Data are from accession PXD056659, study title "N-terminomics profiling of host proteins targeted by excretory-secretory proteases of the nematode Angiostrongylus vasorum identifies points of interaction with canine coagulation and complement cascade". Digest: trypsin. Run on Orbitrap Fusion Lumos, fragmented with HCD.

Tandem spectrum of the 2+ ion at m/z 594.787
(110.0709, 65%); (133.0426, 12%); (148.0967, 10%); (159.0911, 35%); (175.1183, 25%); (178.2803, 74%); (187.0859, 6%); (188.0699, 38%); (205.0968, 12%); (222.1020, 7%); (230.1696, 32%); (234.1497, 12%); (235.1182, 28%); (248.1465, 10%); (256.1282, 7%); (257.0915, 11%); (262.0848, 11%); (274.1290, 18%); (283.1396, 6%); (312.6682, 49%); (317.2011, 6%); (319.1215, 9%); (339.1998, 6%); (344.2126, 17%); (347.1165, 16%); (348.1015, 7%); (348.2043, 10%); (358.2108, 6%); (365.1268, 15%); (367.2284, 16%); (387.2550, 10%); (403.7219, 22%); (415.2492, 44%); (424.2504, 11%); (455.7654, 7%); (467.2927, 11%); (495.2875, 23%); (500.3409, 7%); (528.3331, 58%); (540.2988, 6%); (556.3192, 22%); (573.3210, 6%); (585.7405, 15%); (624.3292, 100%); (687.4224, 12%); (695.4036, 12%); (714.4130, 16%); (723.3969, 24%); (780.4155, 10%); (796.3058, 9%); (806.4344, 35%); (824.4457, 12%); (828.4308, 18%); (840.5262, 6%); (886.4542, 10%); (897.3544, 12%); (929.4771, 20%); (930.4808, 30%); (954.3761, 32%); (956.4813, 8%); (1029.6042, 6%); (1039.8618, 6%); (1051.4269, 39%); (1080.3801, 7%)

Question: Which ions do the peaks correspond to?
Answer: 110.07 (H immonium), 133.04 (C(cam) immonium), 159.09 (W immonium), 187.09 (y1-H2O+), 205.10 (y1+), 230.17 (cleaved tag), 312.67 (b4++), 347.12 (y2-H2O+), 365.13 (y2+), 367.23 (b1+), 403.72 (b6-H2O++), 424.25 (b2+), 467.29 (a3+), 495.29 (b3+), 624.33 (b4+), 695.40 (a5+), 723.40 (b5+), 806.43 (b6-H2O+), 824.45 (b6+)

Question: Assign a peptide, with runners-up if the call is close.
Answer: (tmt)-HGAEVTC(cam)W 99%